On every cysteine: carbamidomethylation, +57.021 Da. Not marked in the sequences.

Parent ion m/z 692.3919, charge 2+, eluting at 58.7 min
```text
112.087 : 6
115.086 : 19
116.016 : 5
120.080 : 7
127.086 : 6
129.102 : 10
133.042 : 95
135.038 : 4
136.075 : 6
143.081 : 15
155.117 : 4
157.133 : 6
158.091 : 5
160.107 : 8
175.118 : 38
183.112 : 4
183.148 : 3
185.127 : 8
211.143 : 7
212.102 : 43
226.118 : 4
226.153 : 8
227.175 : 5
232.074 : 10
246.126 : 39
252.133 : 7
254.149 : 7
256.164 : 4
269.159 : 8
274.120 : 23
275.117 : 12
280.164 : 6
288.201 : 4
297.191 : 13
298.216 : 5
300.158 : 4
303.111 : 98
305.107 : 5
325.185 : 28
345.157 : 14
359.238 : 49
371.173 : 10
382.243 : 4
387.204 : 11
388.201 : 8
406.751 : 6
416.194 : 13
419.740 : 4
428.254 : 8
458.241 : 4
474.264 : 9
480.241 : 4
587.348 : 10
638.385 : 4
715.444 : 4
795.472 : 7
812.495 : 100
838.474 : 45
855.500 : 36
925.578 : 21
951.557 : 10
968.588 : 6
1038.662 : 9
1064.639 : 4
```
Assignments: 112.087 imm(R-NH3) | 115.086 a2+ | 133.042 imm(C(cam)) | 143.081 b2+ | 158.091 y1-NH3+ | 175.118 y1+ | 275.117 a3+ | 288.201 y2+ | 303.111 b3+ | 345.157 internal ACL | 359.238 y3+ | 382.243 internal LPK[Carbamyl] | 387.204 internal CLL | 388.201 a4+ | 416.194 b4+ | 419.740 y7-NH3++ | 428.254 y7++ | 458.241 internal ACLL | 474.264 y4+ | 587.348 y5+ | 838.474 y7-NH3+ | 855.500 y7+ | 951.557 y8-NH3+ | 968.588 y8+ | 1064.639 y9-NH3+
Possible sequences:
1) AACLLPK[Carbamyl]IDALR (80%)
2) anything else (20%)
Neutral mass: 1382.769 Da

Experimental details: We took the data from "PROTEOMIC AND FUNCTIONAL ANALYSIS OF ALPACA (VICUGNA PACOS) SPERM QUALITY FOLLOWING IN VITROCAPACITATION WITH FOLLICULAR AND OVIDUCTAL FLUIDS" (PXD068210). This sample is of Vicugna pacos origin. The study asks how follicular fluid and oviductal fluid from the peri-ovulatory female tract shape alpaca sperm capacitation. Pooled sperm were incubated in Fert-TALP alone or with 20% follicular or oviductal fluid, and sperm function and proteomes were compared. The fluids themselves were also profiled. The runs here are duplicate injections of pooled follicular fluid. Recorded for this sample: material: follicular fluid; time: preovulatory (7-9 mm follicles). Digestion was done with trypsin. Which instrument and fragmentation? Q Exactive and HCD.